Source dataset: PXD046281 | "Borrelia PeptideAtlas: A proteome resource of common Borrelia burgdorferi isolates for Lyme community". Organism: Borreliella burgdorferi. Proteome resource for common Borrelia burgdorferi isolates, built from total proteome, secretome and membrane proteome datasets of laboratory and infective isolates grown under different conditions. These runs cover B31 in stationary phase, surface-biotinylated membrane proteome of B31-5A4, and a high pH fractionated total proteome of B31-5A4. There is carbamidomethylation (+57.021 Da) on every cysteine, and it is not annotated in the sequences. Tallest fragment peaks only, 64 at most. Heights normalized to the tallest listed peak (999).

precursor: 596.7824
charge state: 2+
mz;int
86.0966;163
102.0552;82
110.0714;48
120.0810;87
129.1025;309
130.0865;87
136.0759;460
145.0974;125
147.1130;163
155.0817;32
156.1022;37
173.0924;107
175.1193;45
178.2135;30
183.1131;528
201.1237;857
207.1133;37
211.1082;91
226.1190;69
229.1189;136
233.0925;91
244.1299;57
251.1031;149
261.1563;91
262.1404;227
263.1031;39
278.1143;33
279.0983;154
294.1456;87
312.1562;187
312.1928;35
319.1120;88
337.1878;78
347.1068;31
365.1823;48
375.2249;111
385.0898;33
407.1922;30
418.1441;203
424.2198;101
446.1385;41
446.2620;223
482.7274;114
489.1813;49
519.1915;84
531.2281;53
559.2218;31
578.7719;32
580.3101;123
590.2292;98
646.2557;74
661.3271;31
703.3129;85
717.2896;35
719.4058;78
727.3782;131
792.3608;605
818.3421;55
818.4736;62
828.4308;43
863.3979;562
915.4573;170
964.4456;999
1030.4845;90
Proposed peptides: no confident match
Precursor neutral mass: 1191.550 Da